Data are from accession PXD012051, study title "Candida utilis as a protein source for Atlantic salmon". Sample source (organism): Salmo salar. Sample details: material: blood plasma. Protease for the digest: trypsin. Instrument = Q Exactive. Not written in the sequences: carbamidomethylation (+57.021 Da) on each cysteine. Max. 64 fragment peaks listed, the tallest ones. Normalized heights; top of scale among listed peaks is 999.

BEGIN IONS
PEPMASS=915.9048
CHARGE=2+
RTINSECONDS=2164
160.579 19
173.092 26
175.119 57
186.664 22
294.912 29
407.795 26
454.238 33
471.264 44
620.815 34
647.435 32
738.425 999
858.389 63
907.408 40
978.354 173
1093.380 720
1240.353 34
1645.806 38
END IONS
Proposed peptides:
* DSGSEDRCADPGIPAGAR (90%)
Mods: only the fixed ones; Error: -0.7 ppm; Explained intensity: 89%; Organism: Salmo salar; Precursor neutral mass: 1829.795 Da
Peak labels: {"175.119": "y1", "454.238": "y5-NH3", "471.264": "y5", "620.815": "y12++", "738.425": "y8", "858.389": "y17++", "978.354": "b9", "1093.380": "b10"}